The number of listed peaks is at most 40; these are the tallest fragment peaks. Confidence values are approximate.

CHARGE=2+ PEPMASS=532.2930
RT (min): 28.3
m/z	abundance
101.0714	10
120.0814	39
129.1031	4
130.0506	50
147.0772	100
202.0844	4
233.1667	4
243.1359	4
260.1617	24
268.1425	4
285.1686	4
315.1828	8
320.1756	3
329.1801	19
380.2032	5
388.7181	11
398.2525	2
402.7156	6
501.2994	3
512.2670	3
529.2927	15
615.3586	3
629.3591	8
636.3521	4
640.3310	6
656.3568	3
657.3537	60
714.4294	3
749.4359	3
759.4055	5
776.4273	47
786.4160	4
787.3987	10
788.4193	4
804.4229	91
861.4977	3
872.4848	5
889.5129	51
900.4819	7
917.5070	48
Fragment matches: 101.0714 -> a1, 120.0814 -> imm F, 130.0506 -> y1-NH3, 147.0772 -> y1, 243.1359 -> y2-NH3, 260.1617 -> y2, 268.1425 -> b2-NH3, 285.1686 -> b2, 320.1756 -> b5-H2O²⁺, 329.1801 -> b5²⁺, 398.2525 -> b3, 402.7156 -> b6²⁺, 501.2994 -> a4, 512.2670 -> b4-NH3, 529.2927 -> b4, 629.3591 -> a5, 640.3310 -> b5-NH3, 657.3537 -> b5, 776.4273 -> a6, 786.4160 -> b6-H2O, 787.3987 -> b6-NH3, 804.4229 -> b6, 889.5129 -> a7, 900.4819 -> b7-NH3, 917.5070 -> b7
Match: QRLMQFLQ
Estimated probability: 0.99
Calculated mass: 1062.5644 Da
Precursor error: +6.6 ppm
Explained intensity: 90%
Backbone bonds with an ion: 6 of 7
From protein: Ferritin-related protein (DEACI_2869, A0A8S0XC94)
Organism: Acididesulfobacillus acetoxydans
Order not fixed by the main ion series: Q1-R2

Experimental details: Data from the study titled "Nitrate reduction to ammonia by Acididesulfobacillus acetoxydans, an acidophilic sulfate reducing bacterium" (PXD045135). Taxonomy: Acididesulfobacillus acetoxydans. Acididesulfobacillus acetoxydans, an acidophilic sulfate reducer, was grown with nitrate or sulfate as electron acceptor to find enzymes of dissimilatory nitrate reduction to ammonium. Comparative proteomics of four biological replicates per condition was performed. Sample conditions: strain: DSM 29876; material: cells; medium: anoxic basal medium with glycerol and yeast extract; time: mid-exponential phase; treatment: sulfate as electron acceptor (20 mM sulfate). Proteins were subjected to digestion with trypsin. MS2 spectra: HCD, acquired on Orbitrap Exploris 480.